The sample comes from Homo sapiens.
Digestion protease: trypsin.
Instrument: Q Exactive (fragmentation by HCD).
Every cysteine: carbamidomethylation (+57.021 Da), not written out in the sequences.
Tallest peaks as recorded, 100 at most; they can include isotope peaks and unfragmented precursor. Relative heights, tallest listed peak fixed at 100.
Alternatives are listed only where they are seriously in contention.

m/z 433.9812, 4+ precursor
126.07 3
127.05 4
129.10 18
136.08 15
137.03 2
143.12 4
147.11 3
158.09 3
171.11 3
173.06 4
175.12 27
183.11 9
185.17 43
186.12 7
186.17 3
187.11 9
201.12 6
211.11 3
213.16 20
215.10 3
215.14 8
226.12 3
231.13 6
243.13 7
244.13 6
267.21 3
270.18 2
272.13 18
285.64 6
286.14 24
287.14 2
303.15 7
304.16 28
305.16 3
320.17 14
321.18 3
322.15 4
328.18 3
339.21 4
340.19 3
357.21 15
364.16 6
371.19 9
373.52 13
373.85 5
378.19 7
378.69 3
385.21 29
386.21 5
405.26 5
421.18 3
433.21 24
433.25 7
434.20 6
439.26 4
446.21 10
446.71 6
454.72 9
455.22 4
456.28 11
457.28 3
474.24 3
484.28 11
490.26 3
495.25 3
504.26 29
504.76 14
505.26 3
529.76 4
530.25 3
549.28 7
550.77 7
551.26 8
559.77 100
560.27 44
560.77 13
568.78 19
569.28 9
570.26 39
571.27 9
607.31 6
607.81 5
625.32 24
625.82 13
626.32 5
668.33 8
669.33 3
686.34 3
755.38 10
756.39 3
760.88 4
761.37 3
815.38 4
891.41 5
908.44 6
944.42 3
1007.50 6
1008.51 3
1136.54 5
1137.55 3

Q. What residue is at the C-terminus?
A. Arginine, symbol R.

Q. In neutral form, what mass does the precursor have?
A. 1731.896 Da, the result of (m/z minus 1.00728) times 4.

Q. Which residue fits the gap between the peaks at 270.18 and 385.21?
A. It works out to 115.03, which fits aspartate (D) (residue mass 115.03).

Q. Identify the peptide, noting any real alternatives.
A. {"VLGDVIEVH(+15.99)GKHEER": "90%"}

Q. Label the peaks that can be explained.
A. 143.12 internal-LG-CO; 158.09 y1-NH3+; 171.11 internal-LG; 173.06 internal-GD; 175.12 y1+; 185.17 a2+; 186.12 internal-GK; 186.17 a2+ isotope; 187.11 internal-DV-CO; 213.16 b2+; 215.10 internal-DV; 215.14 internal-IE-CO; 243.13 internal-IE; 270.18 b3+; 272.13 internal-GDV; 285.64 y4++; 286.14 internal-LGD; 287.14 internal-LGD isotope; 304.16 y2+; 305.16 y2+ isotope; 357.21 a4+; 378.19 y6++; 378.69 y6++ isotope; 385.21 b4+; 386.21 b4+ isotope; 446.21 y7-NH3++; 446.71 y7-NH3++ isotope; 454.72 y7++; 455.22 y7++ isotope; 456.28 a5+; 457.28 a5+ isotope; 484.28 b5+; 495.25 y8-H2O++; 504.26 y8++; 504.76 y8++ isotope; 505.26 y8++ 2nd isotope; 559.77 y9-H2O++; 560.27 y9-H2O++ isotope; 560.77 y9-H2O++ 2nd isotope; 568.78 y9++; 569.28 y9++ isotope; 570.26 y4+; 571.27 y4+ isotope; 625.32 y10++; 625.82 y10++ isotope; 626.32 y10++ 2nd isotope; 755.38 y6+; 756.39 y6+ isotope; 760.88 y13++; 891.41 y7-NH3+; 908.44 y7+; 1007.50 y8+; 1008.51 y8+ isotope; 1136.54 y9+; 1137.55 y9+ isotope

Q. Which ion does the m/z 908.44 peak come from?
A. m/z 908.44, ion y7+, the last 7 residues (HGKHEER), charge 1+.